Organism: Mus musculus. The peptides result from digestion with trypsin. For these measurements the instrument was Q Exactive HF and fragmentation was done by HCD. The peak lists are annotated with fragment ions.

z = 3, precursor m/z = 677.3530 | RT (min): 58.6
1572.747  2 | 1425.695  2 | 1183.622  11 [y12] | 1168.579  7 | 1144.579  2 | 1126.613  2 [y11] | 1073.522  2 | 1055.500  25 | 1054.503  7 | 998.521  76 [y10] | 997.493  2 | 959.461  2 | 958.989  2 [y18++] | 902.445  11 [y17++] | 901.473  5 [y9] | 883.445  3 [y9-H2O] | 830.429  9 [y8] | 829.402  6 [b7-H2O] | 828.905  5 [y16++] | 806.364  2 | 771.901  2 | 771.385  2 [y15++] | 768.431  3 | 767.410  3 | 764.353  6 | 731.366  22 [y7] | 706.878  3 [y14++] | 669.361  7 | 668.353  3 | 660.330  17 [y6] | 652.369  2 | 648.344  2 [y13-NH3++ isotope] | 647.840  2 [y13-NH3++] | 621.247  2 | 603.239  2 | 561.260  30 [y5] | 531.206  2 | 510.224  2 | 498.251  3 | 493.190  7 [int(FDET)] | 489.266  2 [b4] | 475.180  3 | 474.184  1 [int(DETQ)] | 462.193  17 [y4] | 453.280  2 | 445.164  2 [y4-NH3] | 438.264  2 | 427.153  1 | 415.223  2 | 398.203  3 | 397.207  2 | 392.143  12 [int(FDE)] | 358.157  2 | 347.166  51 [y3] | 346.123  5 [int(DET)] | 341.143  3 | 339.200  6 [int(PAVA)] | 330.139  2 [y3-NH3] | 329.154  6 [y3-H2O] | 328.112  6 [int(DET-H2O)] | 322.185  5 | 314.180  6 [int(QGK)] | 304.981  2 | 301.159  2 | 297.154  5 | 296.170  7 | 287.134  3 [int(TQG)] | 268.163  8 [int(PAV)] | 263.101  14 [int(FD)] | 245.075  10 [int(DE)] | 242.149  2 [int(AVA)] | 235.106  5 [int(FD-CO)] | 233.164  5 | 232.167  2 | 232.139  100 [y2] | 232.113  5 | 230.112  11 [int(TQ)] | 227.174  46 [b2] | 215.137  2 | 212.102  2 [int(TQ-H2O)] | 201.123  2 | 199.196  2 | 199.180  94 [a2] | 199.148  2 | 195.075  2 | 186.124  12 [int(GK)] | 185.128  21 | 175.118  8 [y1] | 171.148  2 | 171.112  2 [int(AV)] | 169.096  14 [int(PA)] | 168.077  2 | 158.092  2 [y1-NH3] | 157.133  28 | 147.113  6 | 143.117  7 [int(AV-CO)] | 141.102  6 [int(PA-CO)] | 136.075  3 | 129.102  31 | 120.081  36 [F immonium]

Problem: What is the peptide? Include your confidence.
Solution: LLFDETQGKPAVAVVDN[+0.9840]GR
Reliability: high, 99%

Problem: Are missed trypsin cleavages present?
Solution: It has none.

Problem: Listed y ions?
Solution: y1, y2, y3, y4, y5, y6, y7, y8, y9, y10, y11, y12, y14, y15, y16, y17 and y18.